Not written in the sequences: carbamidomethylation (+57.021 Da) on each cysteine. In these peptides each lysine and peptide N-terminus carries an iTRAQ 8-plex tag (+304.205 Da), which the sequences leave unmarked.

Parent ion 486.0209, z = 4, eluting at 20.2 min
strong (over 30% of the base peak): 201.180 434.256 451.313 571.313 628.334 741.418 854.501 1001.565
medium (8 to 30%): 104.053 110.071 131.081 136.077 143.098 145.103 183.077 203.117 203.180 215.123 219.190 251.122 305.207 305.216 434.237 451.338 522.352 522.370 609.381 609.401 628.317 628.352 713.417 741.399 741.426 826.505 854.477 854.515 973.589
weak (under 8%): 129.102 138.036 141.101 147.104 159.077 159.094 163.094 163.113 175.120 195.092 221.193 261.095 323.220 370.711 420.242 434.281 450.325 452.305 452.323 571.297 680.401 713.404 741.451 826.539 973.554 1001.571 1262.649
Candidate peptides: {"EHGLIFMEASAK": "99%"}
Share of listed intensity explained: 46%
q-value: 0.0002
Source protein: Ras-related protein RABB1c (Ahy_A04g021041, A0A445DJI2)
Residues: 140-151
Measured neutral mass: 1940.054 Da
Peak annotations: b3 = 628.334 | y1 = 451.313 | b5 = 854.501 | b4 = 741.418 | b1 = 434.256 | b2 = 571.313 | H immonium = 110.071 | y2 = 522.352 | a5 = 826.505 | internal AS-CO = 131.081 | y3 = 609.381 | M immonium = 104.053 | b6 = 1001.571 | internal AS = 159.077

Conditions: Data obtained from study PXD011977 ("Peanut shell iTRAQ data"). Organism: Arachis hypogaea. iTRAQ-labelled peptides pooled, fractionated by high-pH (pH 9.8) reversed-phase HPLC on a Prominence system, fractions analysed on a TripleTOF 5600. The digestion used trypsin. Acquisition instrument: TripleTOF 5600.